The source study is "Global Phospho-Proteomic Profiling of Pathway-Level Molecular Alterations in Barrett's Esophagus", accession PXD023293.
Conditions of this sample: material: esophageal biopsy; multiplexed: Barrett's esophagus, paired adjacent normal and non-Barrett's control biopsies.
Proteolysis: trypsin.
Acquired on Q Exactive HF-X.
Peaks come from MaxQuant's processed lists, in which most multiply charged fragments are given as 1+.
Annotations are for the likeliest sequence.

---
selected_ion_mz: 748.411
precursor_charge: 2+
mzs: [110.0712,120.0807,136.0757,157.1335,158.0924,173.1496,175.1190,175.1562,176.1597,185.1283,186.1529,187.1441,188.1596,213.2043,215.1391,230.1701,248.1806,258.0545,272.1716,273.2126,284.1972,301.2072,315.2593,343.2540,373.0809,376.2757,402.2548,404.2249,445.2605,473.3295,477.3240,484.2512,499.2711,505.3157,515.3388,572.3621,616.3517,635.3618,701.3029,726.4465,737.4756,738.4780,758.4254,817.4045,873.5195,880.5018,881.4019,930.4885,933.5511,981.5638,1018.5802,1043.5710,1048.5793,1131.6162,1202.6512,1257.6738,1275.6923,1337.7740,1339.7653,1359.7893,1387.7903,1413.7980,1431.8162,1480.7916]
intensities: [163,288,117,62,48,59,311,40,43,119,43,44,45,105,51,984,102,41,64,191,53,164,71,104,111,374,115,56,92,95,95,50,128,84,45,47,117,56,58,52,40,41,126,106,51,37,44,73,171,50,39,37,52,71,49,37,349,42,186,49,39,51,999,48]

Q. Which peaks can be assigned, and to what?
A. 175.1190 [y1] | 933.5511 [y8] | 1048.5793 [y9] | 301.2072 [b1] | 881.4019 [b6] | 158.0924 [y1-NH3] | 1131.6162 [y10-CH4SO] | 499.2711 [b3-CH4SO] | 817.4045 [b6-CH4SO] | 930.4885 [b7-CH4SO] | 1043.5710 [b8-CH4SO] | 273.2126 [a1] | 120.0807 [imm. F] | 230.1701 [intact tag]

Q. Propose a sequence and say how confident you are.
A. [TMT6plex]-AM[Oxidation]DFNGILTIR
Confidence: 99%

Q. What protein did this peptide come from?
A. Basement membrane-specific heparan sulfate proteoglycan core protein (HSPG2, P98160), residues 1818 to 1828.